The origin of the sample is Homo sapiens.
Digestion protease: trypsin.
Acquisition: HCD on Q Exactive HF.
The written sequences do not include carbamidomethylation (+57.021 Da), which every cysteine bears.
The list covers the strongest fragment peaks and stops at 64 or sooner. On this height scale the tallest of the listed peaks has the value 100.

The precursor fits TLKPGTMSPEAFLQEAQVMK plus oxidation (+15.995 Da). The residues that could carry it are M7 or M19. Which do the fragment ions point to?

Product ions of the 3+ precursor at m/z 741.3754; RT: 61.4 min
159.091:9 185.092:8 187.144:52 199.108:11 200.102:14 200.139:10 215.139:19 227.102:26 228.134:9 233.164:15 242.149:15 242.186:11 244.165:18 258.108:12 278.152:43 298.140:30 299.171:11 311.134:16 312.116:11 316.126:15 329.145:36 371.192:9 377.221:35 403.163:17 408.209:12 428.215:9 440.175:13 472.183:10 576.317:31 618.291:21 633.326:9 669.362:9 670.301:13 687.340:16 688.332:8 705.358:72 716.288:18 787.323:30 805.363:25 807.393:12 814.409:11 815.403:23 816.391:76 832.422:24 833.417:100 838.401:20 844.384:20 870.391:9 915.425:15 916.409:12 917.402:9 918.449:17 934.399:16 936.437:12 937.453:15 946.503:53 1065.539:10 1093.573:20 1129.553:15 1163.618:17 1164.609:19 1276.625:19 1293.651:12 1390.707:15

Ion evidence (y6 at 705.358, y7 at 833.417 and y8 at 946.503) fits M7, not M19. The site is M7, and the peptide is written TLKPGTM(ox)SPEAFLQEAQVMK.

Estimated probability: 95%
Other possibilities: TLKP(ox)GTMSPEAFLQEAQVMK, probability 5%
What each peak is (best match):
278.152: y2
377.221: y3
576.317: y5
705.358: y6
833.417: y7
946.503: y8
1093.573: y9
1164.609: y10
1293.651: y11
1390.707: y12
215.139: b2
832.422: b8
1129.553: b11
1276.625: b12
688.332: y6-NH3
816.391: y7-NH3
814.409: b8-H2O
815.403: b8-NH3
187.144: a2
185.092: internal SP
199.108: internal PE-CO
200.102: internal AQ
200.139: internal QV-CO
227.102: internal PE
228.134: internal QV
242.149: internal LQ
242.186: internal LK
258.108: internal QE
298.140: internal PEA
299.171: internal AQV
311.134: internal QEA-H2O
329.145: internal QEA
371.192: internal LQE
403.163: internal PGTM(ox)
428.215: internal EAQV